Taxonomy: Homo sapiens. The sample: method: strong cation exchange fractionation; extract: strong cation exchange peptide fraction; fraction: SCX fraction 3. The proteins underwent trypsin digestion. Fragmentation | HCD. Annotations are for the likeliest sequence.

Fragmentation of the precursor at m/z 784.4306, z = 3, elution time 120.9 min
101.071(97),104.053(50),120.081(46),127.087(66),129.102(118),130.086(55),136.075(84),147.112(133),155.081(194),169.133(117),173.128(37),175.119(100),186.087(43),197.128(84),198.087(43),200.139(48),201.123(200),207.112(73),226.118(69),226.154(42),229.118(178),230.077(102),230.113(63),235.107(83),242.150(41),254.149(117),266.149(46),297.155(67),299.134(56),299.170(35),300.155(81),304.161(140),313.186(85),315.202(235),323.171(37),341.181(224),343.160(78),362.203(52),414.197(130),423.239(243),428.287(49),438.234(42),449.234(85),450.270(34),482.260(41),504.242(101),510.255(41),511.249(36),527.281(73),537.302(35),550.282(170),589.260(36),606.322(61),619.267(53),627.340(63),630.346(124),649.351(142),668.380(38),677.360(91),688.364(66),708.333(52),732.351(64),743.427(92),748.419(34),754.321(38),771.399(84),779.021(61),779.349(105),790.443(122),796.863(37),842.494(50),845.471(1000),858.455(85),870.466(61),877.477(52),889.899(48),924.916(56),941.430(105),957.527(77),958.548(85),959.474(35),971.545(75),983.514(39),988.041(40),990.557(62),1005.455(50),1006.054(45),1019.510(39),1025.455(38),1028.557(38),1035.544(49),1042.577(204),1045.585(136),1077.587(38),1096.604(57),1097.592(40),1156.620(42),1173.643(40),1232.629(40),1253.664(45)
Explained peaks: 101.071 is immonium Q, 127.087 is a2, 129.102 is y1-H2O, 130.086 is y1-NH3, 147.112 is y1, 155.081 is b2, 169.133 is int. PV-CO, 173.128 is int. LS-CO, 197.128 is int. PV, 201.123 is int. LS, 226.154 is a3, 230.113 is int. TQ, 254.149 is b3, 266.149 is int. PPA, 313.186 is a4, 323.171 is b4-H2O, 341.181 is b4, 362.203 is y3, 423.239 is y8^2+, 438.234 is b5, 449.234 is y4, 450.270 is int. PPAAL, 537.302 is int. PPAALS, 550.282 is y5, 606.322 is b7, 649.351 is y6, 677.360 is b8, 748.419 is y7, 790.443 is b9, 845.471 is y8, 877.477 is b10, 957.527 is y19^2+, 958.548 is y9, 990.557 is b11, 1006.054 is y20^2+, 1028.557 is y10-NH3, 1045.585 is y10, 1077.587 is b12, 1156.620 is y11-NH3, 1173.643 is y11
First choice: GPVSPPAALSLSTQSLPVVTSSQK
Probability correct: 0.99
Not ruled out: n/a
PTMs: none
Formula: C103H175N27O35
Calculated mass: 2350.2744 Da
Mass error: -1.9 ppm
Matched intensity: 51%
Organism: Homo sapiens
Observed mass: 2350.270 Da
Order taken from the database: G1-P2, P6-A7, S22-Q23